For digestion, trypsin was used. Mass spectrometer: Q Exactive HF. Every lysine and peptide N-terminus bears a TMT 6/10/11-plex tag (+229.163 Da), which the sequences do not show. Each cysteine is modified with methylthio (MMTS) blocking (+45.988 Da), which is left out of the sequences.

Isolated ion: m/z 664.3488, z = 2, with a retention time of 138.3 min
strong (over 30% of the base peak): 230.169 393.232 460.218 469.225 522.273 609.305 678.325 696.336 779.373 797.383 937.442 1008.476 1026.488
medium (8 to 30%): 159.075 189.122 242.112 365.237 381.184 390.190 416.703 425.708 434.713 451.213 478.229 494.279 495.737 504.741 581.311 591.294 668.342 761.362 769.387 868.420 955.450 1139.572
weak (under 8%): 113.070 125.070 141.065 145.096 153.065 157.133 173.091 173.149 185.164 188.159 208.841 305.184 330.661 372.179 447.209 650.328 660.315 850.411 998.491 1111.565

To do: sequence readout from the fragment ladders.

Neutral precursor mass: 1326.683 Da, from m/z 664.3488 at charge 2+.

The b series is read from the N-terminus and starts from a proton (1.007):
b1 393.232: +392.225 = Y with the terminal +229.16
b2 522.273: +129.041 = E
b3 609.305: +87.032 = S
b4 696.336: +87.031 = S
b5 797.383: +101.047 = T
b6 868.420: +71.037 = A
b7 955.450: +87.030 = S
b8 1026.488: +71.038 = A
b9 1139.572: +113.084 = L/I
Step from the final b ion to the whole peptide (MH+ - H2O): 170.11 = a mass that would fit A + V, or G + L/I

Combined: YESSTASAL<gap 170.11>. These steps give only the mass of each gap. Mass does not tell L from I, so L stands for either.

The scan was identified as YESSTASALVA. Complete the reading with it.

The gap of 170.11 is VA, calculated 170.106.
The peptide's calculated mass is 1326.687 Da.

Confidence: firm
Fragment ions: 189.122 (y2) | 393.232 (b1) | 522.273 (b2) | 609.305 (b3) | 696.336 (b4) | 797.383 (b5) | 868.420 (b6) | 955.450 (b7) | 1026.488 (b8) | 1139.572 (b9) | 591.294 (b3-18) | 678.325 (b4-18) | 779.373 (b5-18) | 850.411 (b6-18) | 937.442 (b7-18) | 1008.476 (b8-18) | 365.237 (a1) | 494.279 (a2) | 581.311 (a3) | 668.342 (a4) | 769.387 (a5) | 998.491 (a8) | 141.065 (int AS-18) | 145.096 (int TA-28) | 159.075 (int AS) | 173.091 (int TA) | 230.169 (whole tag)